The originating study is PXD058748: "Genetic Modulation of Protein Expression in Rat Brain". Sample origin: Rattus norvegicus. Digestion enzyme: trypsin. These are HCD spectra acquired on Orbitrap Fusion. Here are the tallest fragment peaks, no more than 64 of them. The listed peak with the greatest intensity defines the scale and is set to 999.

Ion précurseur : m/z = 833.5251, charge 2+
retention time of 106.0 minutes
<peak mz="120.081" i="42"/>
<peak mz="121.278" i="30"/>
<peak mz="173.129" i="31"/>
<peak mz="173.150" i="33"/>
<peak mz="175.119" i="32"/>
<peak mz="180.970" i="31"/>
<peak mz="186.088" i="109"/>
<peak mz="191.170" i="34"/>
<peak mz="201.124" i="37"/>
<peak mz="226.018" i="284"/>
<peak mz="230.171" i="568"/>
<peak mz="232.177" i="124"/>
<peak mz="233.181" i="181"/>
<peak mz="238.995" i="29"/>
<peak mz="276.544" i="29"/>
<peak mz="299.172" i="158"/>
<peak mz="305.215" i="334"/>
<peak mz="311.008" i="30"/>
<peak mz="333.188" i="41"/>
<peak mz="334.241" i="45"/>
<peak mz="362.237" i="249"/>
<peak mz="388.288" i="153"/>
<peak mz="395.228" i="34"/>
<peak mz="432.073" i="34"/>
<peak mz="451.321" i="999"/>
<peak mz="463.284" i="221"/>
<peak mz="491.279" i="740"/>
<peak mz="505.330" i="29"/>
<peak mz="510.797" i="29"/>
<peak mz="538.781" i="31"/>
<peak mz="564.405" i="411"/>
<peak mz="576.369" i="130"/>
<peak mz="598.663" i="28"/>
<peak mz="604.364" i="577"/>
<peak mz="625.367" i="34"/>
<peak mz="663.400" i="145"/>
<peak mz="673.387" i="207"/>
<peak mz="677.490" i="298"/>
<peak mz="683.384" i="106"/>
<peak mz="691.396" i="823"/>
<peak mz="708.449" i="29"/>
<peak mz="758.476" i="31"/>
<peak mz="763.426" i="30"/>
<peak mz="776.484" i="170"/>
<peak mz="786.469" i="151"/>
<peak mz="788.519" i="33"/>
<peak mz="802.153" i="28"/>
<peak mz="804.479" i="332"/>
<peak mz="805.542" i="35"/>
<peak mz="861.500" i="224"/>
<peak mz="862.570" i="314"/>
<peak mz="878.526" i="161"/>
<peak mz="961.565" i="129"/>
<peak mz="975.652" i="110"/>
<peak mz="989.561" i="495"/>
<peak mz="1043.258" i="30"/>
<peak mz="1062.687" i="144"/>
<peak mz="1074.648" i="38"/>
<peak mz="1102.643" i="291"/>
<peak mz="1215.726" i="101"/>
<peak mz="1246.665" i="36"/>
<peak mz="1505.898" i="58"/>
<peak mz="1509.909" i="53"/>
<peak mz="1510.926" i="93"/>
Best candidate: [+304.2071]-GELSIGQLLK[+304.2071]
Chance of being right: 99%
Molecular formula: C63[13C]14H134N14[15N]4O21
Theoretical neutral mass: 1665.0322 Da
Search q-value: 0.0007
Observed mass: 1665.036 Da
Order not shown by the fragments: none
Identified fragments: 451.321 [y1]; 691.396 [b4]; 491.279 [b2]; 604.364 [b3]; 989.561 [b7]; 564.405 [y2]; 305.215 [cleaved tag]; 804.479 [b5]; 862.570 [y5]; 677.490 [y3]; 1102.643 [b8]; 362.237 [b1]; 861.500 [b6]; 463.284 [a2]; 673.387 [b4-18]; 776.484 [a5]; 299.172 [int. IGQ]; 786.469 [b5-18]; 663.400 [a4]; 1062.687 [y7]; 576.369 [a3]; 961.565 [a7]; 975.652 [y6]; 186.088 [int. GQ]; 1215.726 [b9]; 334.241 [a1]; 1074.648 [a8]; 201.124 [int. LS]; 805.542 [y4]; 788.519 [y4-17]; 173.129 [int. LS-28]